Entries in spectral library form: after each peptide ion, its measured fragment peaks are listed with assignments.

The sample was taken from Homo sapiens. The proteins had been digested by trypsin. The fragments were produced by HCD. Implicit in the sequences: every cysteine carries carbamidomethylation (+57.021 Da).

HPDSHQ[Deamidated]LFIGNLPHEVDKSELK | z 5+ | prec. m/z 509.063
233.165 30 internal LF-28
235.119 34 b2
260.197 33 y2
261.160 13 internal LF
273.625 21
285.157 11 internal IGN
287.622 23 b5^2
338.147 14
340.157 12
352.143 71 b6^2
394.544 20 y10^3
394.688 12
408.685 66 b7^2
468.222 22
473.883 12
476.272 19 y4
482.219 59 b8^2
505.657 16 parent-17^5
505.860 15 parent-17^5 iso1
538.768 11 b9^2
539.266 13 b9^2 iso1
542.787 36 y9^2
566.217 13 internal PDSHQ[Deamidated]
567.274 27 b10^2
574.231 14 b5
582.312 14 y10-18^2
591.312 100 y10^2
604.374 12 y5
624.292 28 b11^2
679.295 11
703.273 14 b6
724.879 12 y13-17^2
733.385 69 y13^2
789.927 25 y14^2
818.464 12 y7
826.371 14
863.466 11 y15^2
947.500 23 y8
963.439 13 b8
1181.612 18 y10
Conf.: secure, 99%